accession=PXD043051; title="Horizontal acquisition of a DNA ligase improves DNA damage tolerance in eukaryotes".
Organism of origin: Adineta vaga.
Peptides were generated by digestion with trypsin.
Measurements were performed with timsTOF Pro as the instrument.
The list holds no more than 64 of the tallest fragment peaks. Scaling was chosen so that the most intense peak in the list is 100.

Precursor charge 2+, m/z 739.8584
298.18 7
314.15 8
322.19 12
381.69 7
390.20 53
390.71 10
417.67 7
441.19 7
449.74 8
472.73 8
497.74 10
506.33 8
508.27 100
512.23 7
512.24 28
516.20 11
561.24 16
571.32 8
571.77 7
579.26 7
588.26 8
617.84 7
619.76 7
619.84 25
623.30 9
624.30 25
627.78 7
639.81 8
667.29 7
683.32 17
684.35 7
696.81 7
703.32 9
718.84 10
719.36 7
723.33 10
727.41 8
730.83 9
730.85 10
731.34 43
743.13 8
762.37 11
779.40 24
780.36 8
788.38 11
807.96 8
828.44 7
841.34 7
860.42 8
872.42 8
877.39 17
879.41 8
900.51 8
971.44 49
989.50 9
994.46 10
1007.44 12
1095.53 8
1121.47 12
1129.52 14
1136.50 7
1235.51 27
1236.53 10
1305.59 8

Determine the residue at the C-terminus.
Arginine (R)

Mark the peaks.
322.19 [y2], 508.27 [y3], 623.30 [y4], 779.40 [y5], 390.20 [y5(2+)], 512.24 [y7(2+)], 683.32 [y10(2+)], 971.44 [b8], 579.26 [b9(2+)], 762.37 [y5-17], 381.69 [y5-17(2+)], 877.39 [y6-17], 1121.47 [y8-17], 561.24 [y8-17(2+)], 1235.51 [y9-17], 730.85 [p-18(2+)], 731.34 [p-17(2+)]

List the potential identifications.
LINDEDRDWFR (very strong)

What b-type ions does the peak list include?
b8 and b9.

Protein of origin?
Dynein heavy chain 1, axonemal (EDS130_LOCUS5585, A0A813TSS1, Adineta ricciae), residues 2533 to 2543; number of other genes with the same peptide: 12.